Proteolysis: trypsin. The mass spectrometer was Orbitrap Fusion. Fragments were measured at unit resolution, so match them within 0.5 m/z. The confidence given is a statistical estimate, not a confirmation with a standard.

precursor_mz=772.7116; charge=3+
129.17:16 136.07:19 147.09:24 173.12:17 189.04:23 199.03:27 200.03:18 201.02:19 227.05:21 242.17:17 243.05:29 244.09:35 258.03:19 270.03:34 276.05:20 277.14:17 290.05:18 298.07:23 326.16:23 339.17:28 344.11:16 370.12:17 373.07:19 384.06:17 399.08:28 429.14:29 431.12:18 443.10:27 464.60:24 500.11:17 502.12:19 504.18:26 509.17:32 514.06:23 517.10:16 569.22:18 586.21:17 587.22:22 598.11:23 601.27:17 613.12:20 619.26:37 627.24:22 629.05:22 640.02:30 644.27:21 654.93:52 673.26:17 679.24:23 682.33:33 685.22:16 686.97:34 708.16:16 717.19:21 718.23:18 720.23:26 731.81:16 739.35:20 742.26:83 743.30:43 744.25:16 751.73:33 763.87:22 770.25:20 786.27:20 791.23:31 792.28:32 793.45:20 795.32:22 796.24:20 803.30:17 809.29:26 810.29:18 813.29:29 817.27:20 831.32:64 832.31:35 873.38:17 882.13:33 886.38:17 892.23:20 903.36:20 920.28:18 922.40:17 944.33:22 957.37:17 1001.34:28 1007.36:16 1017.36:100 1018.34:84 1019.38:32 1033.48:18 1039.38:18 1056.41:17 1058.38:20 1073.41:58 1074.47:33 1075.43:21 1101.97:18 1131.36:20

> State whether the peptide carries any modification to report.
Nope.

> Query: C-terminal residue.
Lysine (K).

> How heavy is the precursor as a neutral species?
In daltons, 2315.113, from (m/z − 1.00728) × 3.

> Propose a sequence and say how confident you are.
TSVNSDNLNQIIPEATDLDEK [almost certain, 99%]

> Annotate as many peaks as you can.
[(1017.36, "y9"), (831.32, "b8"), (1073.41, "b10"), (619.26, "y5"), (832.31, "b8 isotope"), (1074.47, "b10 isotope"), (509.17, "y9++"), (791.23, "y7"), (813.29, "b8-H2O"), (720.23, "y6"), (504.18, "y4"), (147.09, "y1"), (189.04, "b2"), (903.36, "y8-NH3"), (276.05, "y2"), (373.07, "y3-H2O"), (920.28, "y8"), (586.21, "b6-H2O"), (803.30, "a8"), (601.27, "y5-H2O")]

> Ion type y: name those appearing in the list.
y1, y2, y4, y5, y6, y7, y8 and y9.

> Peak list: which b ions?
b2, b8 and b10.

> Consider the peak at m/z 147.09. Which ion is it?
Ion: y1. m/z: 147.09. Corresponds to the last residue (K), charge 1+.